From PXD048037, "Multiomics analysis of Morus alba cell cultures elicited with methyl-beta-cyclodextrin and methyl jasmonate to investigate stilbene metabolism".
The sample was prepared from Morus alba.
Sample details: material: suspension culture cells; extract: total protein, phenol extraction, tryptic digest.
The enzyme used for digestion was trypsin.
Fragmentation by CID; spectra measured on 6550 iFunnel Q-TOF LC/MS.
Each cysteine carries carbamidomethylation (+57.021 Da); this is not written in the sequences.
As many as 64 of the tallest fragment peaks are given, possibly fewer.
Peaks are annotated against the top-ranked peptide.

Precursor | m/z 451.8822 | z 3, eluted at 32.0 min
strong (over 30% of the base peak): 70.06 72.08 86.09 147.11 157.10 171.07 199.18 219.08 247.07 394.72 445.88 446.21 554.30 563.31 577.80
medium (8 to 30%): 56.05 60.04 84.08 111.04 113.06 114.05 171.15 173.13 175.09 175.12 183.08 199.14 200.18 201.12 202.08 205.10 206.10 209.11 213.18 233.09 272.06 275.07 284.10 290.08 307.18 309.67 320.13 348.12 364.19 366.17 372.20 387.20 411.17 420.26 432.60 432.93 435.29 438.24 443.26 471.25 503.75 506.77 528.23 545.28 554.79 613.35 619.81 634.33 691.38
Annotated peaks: 72.08 -> imm V, 219.08 -> a2, 394.72 -> y8^2+, 446.21 -> parent-NH3^3+, 445.88 -> parent-H2O^3+, 70.06 -> imm P, 247.07 -> b2, 147.11 -> y1, 691.38 -> y7, 348.12 -> b3, 84.08 -> imm K-NH3, 320.13 -> a3, 503.75 -> y10^2+, 545.28 -> y11-H2O^2+, 438.24 -> y9^2+, 619.81 -> y12^2+, 60.04 -> imm S
Proposed peptide: DMTMSPPGPHGVK, probability 0.98
PTMs: none; Chemical formula: C57H92N16O18S2; Intensity explained: 40%; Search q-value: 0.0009